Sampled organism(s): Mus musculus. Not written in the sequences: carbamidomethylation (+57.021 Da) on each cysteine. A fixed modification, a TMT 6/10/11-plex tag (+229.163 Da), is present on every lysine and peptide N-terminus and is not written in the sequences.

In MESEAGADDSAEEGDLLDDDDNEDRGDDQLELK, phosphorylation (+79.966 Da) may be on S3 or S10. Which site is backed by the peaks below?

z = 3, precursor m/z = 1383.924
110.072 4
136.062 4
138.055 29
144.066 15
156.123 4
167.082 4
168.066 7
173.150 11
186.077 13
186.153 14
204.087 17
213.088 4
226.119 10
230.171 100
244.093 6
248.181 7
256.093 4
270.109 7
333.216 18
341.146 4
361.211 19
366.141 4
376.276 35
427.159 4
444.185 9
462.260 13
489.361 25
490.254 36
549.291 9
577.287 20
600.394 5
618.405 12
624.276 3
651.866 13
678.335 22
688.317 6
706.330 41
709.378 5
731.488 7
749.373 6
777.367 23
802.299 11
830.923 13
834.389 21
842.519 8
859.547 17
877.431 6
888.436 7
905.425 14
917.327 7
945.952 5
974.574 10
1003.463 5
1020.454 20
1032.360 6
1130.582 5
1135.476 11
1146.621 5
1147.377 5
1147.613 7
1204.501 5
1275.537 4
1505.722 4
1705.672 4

b4 at 706.330, b5 at 777.367 and b6 at 834.389 can be explained by S10 but not by S3. The residue carrying it is S10: MESEAGADDS(+79.97)AEEGDLLDDDDNEDRGDDQLELK.

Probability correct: 0.99
Matched peaks: 230.171 -> intact tag, 706.330 -> b4, 490.254 -> b2, 376.276 -> y1, 489.361 -> y2, 777.367 -> b5, 678.335 -> a4, 834.389 -> b6, 1020.454 -> b8, 577.287 -> b3, 361.211 -> b1, 333.216 -> a1, 859.547 -> y5, 905.425 -> b7, 651.866 -> y9^2, 462.260 -> a2, 830.923 -> y12^2, 618.405 -> y3, 1135.476 -> b9, 974.574 -> y6, 444.185 -> int(DRGD), 549.291 -> a3, 842.519 -> y5-17, 888.436 -> y13^2, 1147.613 -> y8 M+1, 731.488 -> y4, 749.373 -> a5, 877.431 -> a7, 688.317 -> b4-18, 244.093 -> int(NE), 1204.501 -> b10-98, 1146.621 -> y8, 600.394 -> y3-18, 945.952 -> y14^2, 709.378 -> y10^2, 1003.463 -> y15^2, 1705.672 -> b15-98, 1275.537 -> b11-98